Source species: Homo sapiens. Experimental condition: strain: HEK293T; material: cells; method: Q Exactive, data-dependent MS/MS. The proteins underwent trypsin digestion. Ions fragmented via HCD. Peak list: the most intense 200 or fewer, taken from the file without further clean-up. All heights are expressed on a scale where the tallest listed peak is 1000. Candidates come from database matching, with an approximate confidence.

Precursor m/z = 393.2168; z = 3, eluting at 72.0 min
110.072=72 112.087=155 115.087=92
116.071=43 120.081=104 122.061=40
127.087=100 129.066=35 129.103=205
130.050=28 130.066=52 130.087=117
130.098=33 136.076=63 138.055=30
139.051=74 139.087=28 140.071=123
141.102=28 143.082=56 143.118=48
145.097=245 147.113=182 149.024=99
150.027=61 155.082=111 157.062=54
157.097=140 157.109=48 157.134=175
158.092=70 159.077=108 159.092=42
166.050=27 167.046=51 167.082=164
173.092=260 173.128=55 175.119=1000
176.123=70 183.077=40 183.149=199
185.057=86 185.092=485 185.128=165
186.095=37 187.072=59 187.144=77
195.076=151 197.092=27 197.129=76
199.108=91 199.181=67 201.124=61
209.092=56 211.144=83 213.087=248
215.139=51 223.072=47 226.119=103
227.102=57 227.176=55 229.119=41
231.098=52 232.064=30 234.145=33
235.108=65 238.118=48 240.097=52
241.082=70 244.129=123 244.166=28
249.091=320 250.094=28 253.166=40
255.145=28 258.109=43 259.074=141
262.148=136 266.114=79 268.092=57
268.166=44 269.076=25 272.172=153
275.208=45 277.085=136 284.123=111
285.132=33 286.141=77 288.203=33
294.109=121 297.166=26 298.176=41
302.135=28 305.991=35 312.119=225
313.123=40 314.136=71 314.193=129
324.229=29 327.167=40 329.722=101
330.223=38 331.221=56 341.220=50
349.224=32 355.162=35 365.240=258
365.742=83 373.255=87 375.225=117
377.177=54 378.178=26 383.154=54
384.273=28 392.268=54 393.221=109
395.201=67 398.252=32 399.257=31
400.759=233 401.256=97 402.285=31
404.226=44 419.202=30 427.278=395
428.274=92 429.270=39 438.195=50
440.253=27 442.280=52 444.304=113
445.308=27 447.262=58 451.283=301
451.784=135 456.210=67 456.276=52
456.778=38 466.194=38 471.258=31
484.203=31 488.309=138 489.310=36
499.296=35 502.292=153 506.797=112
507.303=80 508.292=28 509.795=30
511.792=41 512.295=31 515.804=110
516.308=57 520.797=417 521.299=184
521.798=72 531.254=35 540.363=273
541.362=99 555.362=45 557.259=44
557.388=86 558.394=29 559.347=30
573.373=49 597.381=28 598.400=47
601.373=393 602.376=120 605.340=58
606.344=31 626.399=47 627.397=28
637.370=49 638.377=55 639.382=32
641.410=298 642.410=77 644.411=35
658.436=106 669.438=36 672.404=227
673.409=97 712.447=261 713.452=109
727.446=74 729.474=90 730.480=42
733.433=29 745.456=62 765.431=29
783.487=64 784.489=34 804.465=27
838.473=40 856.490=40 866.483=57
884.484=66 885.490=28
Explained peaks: 175.119 y(1) +R, 331.221 y(2) +R, 444.304 y(3) +L, 557.388 y(4) +L, 658.436 y(5) +T, 329.722 y(5)(2+), 729.474 y(6) +A, 365.240 y(6)(2+), 400.759 y(7)(2+) +A, 451.283 y(8)(2+) +T, 515.804 y(9)(2+) +E, 277.085 b(2) +M[Oxidation]E, 157.109 y(1)-H2O, 158.092 y(1)-NH3, 314.193 y(2)-NH3, 427.278 y(3)-NH3, 540.363 y(4)-NH3, 641.410 y(5)-NH3, 712.447 y(6)-NH3, 783.487 y(7)-NH3, 442.280 y(8)-H2O(2+), 506.797 y(9)-H2O(2+), 213.087 b(2)-CH4SO, 259.074 b(2)-H2O, 314.136 b(3)-CH4SO, 456.210 b(5)-CH4SO, 557.259 b(6)-CH4SO, 249.091 a(2), 226.119 internal TAA-H2O, 244.129 internal TAA, 284.123 internal ETA-H2O, 302.135 internal ETA, 399.257 internal ATLL, 112.087 imm R-NH3, 176.123 y(1) 13C, 250.094 a(2) 13C, 330.223 y(5)(2+) 13C, 365.742 y(6)(2+) 13C, 445.308 y(3) 13C, 451.784 y(8)(2+) 13C, 507.303 y(9)-H2O(2+) 13C, 516.308 y(9)(2+) 13C, 541.362 y(4)-NH3 13C, 558.394 y(4) 13C, 642.410 y(5)-NH3 13C, 713.452 y(6)-NH3 13C, 730.480 y(6) 13C, 784.489 y(7)-NH3 13C
Candidate sequences: {"M[Oxidation]ETAATLLRR": "99%"}
Mods: oxidation on M1
Molecular formula: C48H88N16O16S
Monoisotopic mass: 1176.6285 Da
Error: +0.1 ppm
Explained intensity: 37%
Backbone bonds with an ion: 9 of 9
From protein: Superkiller complex protein 2 (SKIC2, Q15477)
Location: 1226-1235
Neutral mass: 1176.629 Da